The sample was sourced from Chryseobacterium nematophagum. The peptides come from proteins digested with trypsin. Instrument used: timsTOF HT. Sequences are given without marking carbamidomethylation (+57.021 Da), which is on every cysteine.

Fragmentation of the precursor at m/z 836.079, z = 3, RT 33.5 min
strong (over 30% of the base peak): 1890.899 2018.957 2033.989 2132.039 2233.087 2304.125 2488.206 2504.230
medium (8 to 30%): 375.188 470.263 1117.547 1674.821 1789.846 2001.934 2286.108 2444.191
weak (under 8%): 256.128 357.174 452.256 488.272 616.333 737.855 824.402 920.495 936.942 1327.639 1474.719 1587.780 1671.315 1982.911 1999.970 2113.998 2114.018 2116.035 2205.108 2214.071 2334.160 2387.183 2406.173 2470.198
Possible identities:
  TTATIQTDSIFTNNTDRDNHLK (good)
Chemical formula: C104H168N32O40
Monoisotopic mass: 2505.2096 Da
Matched intensity: 68%
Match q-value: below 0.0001
Residues the ladder does not order: T12-K22
Assignments:
| m/z | ion |
|---|---|
| 256.128 | b3-H2O |
| 357.174 | b4-H2O |
| 375.188 | b4 |
| 470.263 | b5-H2O |
| 488.272 | b5 |
| 616.333 | b6 |
| 737.855 | y12(2+) |
| 936.942 | y16-H2O(2+) |
| 1327.639 | y11 |
| 1587.780 | y13 |
| 1674.821 | y14 |
| 1789.846 | y15 |
| 1890.899 | y16 |
| 2001.934 | y17-NH3 |
| 2018.957 | y17 |
| 2114.018 | y18-H2O |
| 2132.039 | y18 |
| 2233.087 | y19 |
| 2286.108 | y20-H2O |
| 2304.125 | y20 |